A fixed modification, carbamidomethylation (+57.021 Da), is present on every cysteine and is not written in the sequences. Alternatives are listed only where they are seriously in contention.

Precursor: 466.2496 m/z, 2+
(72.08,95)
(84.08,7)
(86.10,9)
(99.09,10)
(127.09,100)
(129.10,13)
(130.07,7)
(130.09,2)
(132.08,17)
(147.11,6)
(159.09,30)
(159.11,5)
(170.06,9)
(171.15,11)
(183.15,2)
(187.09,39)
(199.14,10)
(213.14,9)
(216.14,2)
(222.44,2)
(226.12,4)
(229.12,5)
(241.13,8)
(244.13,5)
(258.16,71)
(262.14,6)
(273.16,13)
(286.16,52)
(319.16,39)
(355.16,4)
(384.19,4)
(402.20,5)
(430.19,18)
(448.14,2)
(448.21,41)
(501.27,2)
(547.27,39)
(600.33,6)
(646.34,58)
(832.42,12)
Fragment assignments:
immonium V 72.08
a2 258.16
y6 646.34
b2 286.16
y4 448.21
y5 547.27
y3 319.16
immonium W 159.09
y4-H2O 430.19
y1-H2O 129.10
y7 832.42
internal VV-CO 171.15
internal VV 199.14
immonium K-NH3 84.08
y2 262.14
y1 147.11
internal VE 229.12
y2-H2O 244.13
y1-NH3 130.09
Interpretation: VWVVEGS[Formyl]K, 90%
Formula: C43H66N10O13 | Monoisotopic mass: 930.4811 Da | Precursor mass error: +3.8 ppm | Share of listed intensity explained: 67% | Bond coverage: 7 of 7 | Stretches of unproven order: none

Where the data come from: For digestion, trypsin was used. How were the ions fragmented? By HCD.